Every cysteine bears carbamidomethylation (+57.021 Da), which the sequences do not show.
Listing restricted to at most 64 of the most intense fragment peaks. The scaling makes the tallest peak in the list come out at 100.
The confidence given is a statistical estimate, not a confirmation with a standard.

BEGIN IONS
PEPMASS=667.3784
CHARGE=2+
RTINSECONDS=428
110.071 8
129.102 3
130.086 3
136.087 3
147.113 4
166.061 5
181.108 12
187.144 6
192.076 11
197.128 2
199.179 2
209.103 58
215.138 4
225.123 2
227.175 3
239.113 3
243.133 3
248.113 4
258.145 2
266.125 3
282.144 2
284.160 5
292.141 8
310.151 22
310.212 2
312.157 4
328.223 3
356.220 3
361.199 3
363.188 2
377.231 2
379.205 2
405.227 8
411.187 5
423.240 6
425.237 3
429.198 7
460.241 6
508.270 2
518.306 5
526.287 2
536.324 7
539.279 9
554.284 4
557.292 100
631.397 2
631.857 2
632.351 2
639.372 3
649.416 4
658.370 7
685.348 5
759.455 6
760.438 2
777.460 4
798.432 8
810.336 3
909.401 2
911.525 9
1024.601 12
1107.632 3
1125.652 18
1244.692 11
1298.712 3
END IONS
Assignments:
  147.113 y1 +K
  363.188 y3 +SE
  460.241 y4 +P
  557.292 y5 +P
  685.348 y6 +Q
  798.432 y7 +L
  911.525 y8 +I
  1024.601 y9 +L
  1125.652 y10 +T
  631.857 y11 2+ +H
  209.103 b2 +AH
  310.151 b3 +T
  423.240 b4 +L
  536.324 b5 +I
  777.460 b7 +LQ
  129.102 y1-H2O
  130.086 y1-NH3
  258.145 y2-H2O
  539.279 y5-H2O
  1107.632 y10-H2O
  1244.692 y11-H2O
  292.141 b3-H2O
  405.227 b4-H2O
  518.306 b5-H2O
  631.397 b6-H2O
  759.455 b7-H2O
  760.438 b7-NH3
  181.108 a2
  658.370 p-H2O 2+
  187.144 internal TL-CO
  197.128 internal TL-H2O
  199.179 internal LI-CO
  215.138 internal TL
  227.175 internal LI
  239.113 internal HT
  282.144 internal PPS
  310.212 internal TLI-H2O
  328.223 internal TLI
  411.187 internal PPSE
  110.071 imm H
What it could be:
1. AHTLILQPPSEK | near certain, 99%
Theoretical neutral mass: 1332.7402 Da; Bonds covered: 10 of 11; Precursor neutral mass: 1332.742 Da; Residues the ladder does not order: S10-E11

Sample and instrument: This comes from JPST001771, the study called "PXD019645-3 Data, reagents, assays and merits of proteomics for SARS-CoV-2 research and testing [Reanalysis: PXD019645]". Experimental condition: material: cells. Proteolysis was carried out with trypsin. Instrument of acquisition: Orbitrap Fusion Lumos.